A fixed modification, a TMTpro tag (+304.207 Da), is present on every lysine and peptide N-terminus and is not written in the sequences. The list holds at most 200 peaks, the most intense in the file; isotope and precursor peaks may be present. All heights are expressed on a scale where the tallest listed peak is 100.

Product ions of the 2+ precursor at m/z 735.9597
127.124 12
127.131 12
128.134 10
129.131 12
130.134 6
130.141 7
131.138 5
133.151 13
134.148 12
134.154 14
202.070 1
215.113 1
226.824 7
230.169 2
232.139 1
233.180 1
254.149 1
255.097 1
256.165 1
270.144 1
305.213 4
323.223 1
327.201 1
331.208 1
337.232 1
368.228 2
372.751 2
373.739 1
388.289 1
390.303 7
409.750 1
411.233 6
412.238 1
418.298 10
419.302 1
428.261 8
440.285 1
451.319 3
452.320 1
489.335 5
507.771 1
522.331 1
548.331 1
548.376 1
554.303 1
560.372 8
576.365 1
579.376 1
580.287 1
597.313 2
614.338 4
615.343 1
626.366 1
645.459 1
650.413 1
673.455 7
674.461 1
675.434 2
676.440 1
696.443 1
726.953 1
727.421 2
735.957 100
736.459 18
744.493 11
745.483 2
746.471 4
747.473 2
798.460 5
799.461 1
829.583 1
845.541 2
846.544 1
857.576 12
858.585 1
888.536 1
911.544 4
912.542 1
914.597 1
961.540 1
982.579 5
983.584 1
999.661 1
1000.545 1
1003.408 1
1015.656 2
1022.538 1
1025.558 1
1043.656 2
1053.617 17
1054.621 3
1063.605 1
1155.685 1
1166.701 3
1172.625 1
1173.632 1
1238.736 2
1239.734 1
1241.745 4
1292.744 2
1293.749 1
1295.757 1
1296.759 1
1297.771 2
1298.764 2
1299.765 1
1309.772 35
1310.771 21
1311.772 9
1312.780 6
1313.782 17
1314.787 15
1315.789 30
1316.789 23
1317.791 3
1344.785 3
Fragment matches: 232.139: y2+ +GR; 331.208: y3+ +V; 428.261: y4+ +P; 614.338: y5+ +W; 727.421: y6+ +L; 798.460: y7+ +A; 911.544: y8+ +I; 982.579: y9+ +A; 1053.617: y10+ +A; 418.298: b1+ +I; 489.335: b2+ +A; 560.372: b3+ +A; 673.455: b4+ +I; 744.493: b5+ +A; 857.576: b6+ +L; 1043.656: b7+ +W; 215.113: y2-NH3+; 411.233: y4-NH3+; 597.313: y5-NH3+; 390.303: a1+; 645.459: a4+; 829.583: a6+; 1015.656: a7+; 726.953: precursor-H2O++; 735.957: precursor++; 254.149: internal PVG; 256.165: internal AAI; 327.201: internal AAIA; 305.213: tag ion; 127.124: reporter; 127.131: reporter; 128.134: reporter; 129.131: reporter; 130.134: reporter; 130.141: reporter; 131.138: reporter; 133.151: reporter; 134.148: reporter; 134.154: reporter; 412.238: y4-NH3+ isotope; 419.302: b1+ isotope; 615.343: y5+ isotope; 674.461: b4+ isotope; 736.459: precursor++ isotope; 799.461: y7+ isotope; 858.585: b6+ isotope; 912.542: y8+ isotope; 983.584: y9+ isotope; 1054.621: y10+ isotope
Call: IAAIALWPVGR
ID confidence: 0.99
Calculated monoisotopic mass: 1469.9043 Da
Precursor error: +0.4 ppm
Cleavages seen: 9 of 10
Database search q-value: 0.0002

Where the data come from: The digestion used trypsin. Analysis was carried out on Orbitrap Fusion Lumos.